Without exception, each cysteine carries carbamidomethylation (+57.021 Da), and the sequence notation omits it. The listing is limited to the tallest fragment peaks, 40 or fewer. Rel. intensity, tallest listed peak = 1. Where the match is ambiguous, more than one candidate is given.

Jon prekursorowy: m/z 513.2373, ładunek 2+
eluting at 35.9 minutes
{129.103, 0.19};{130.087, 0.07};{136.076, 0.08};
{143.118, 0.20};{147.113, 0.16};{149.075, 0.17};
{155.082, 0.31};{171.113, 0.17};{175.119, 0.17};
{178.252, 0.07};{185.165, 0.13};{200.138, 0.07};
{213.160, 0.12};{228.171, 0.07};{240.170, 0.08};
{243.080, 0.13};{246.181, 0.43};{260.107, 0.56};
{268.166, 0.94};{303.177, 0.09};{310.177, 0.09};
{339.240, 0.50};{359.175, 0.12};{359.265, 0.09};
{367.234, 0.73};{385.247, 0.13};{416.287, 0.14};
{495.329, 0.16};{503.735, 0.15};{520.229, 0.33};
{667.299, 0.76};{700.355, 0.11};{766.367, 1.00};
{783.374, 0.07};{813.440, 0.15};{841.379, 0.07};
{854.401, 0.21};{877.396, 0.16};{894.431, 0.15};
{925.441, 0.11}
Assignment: MQVFGCAGR [confident, 99%]
Chemical formula: C42H68N14O12S2; Error: +1.7 ppm; Matched intensity: 37%; Bond coverage: 6 of 8; Observed mass: 1024.460 Da; Order taken from the database: G5-C6, A7-G8
Annotated peaks: y1 = 175.119 | b2-NH3 = 243.080 | b2 = 260.107 | y3 = 303.177 | b3 = 359.175 | y5 = 520.229 | y6 = 667.299 | y7 = 766.367 | y8-NH3 = 877.396 | y8 = 894.431

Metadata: Sample from Moorella thermoacetica ATCC 39073. Recorded for this sample: strain: ATCC 39073. Proteolytic enzyme: trypsin. The spectra come from Orbitrap Fusion Lumos, and fragmentation was by HCD.